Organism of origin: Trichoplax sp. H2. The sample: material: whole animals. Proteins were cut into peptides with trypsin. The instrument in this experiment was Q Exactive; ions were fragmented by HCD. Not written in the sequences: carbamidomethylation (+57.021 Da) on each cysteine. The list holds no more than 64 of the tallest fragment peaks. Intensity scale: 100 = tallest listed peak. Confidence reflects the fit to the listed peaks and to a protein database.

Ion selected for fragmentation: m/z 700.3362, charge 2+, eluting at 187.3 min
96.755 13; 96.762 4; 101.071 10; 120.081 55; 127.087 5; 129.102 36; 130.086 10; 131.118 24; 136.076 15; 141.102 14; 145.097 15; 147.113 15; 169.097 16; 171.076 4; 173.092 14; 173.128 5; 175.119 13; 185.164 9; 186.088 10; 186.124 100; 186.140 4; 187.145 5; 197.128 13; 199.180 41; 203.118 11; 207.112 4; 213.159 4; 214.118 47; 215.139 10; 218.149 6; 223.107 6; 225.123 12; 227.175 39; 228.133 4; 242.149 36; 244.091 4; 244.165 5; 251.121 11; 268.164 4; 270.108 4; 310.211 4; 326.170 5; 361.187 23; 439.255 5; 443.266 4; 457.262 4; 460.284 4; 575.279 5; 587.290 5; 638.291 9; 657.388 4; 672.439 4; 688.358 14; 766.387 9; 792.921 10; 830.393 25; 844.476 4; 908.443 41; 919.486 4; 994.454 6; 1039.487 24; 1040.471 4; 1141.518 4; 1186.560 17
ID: NVFMGYLNNEAK
Certainty: near certain
Elemental formula: C62H94N16O19S | Monoisotopic mass: 1398.6602 Da | Explained intensity: 46% | Cleavages seen: 7 of 11 | Source protein: long-chain-fatty-acid--CoA ligase (TRIADDRAFT_49993, B3RRR3) | Protein positions: 396-407 | Observed mass: 1398.658 Da | Stretches of unproven order: N1-V2, G5-Y6, N8-E10
Assignments: imm(F) (120.081), y1-H2O (129.102), y1-NH3 (130.086), imm(Y) (136.076), y1 (147.113), a2 (186.124), b2 (214.118), y2 (218.149), int. LN (228.133), int. NE (244.091), b3 (361.187), y5 (575.279), y6 (688.358), y8 (908.443), y9 (1039.487), y10 (1186.560)